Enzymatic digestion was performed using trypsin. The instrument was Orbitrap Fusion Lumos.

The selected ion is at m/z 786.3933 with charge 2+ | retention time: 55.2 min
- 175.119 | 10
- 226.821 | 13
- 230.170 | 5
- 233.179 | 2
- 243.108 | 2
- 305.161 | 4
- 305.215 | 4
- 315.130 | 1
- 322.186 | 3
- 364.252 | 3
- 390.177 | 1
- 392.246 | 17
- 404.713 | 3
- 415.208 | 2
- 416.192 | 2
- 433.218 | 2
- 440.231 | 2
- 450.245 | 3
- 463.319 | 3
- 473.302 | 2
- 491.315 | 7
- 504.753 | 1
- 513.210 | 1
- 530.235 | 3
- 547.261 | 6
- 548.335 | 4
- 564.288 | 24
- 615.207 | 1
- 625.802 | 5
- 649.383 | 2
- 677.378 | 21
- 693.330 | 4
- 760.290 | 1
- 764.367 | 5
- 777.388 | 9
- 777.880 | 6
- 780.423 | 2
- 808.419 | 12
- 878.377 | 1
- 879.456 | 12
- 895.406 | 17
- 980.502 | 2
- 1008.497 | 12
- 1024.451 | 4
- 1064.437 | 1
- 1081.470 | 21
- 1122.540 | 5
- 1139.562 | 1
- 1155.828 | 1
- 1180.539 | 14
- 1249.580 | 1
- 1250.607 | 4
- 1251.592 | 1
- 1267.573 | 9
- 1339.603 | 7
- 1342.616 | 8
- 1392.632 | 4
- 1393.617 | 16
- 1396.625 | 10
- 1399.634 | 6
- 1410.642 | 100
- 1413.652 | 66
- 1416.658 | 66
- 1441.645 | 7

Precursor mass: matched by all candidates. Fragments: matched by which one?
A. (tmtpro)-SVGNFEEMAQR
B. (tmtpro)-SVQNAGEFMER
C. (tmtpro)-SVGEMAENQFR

C, which is (tmtpro)-SVGEMAENQFR. The b and y ion matches total 7 for A, 5 for B and 19 for C.

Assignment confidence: confident, 99%
Peak assignments: 175.119 = y1 | 305.161 = y2-NH3 | 305.215 = intact tag | 315.130 = int AEN | 322.186 = y2 | 364.252 = a1 | 390.177 = int NQF | 392.246 = b1 | 433.218 = y3-NH3 | 450.245 = y3 | 463.319 = a2 | 473.302 = b2-H2O | 491.315 = b2 | 547.261 = y4-NH3 | 548.335 = b3 | 564.288 = y4 | 649.383 = a4 | 677.378 = b4 | 693.330 = y5 | 764.367 = y6 | 777.388 = prec-H2O++ | 777.880 = prec-NH3++ | 780.423 = a5 | 808.419 = b5 | 878.377 = y7-NH3 | 879.456 = b6 | 895.406 = y7 | 980.502 = a7 | 1008.497 = b7 | 1024.451 = y8 | 1064.437 = y9-NH3 | 1081.470 = y9 | 1122.540 = b8 | 1180.539 = y10 | 1250.607 = b9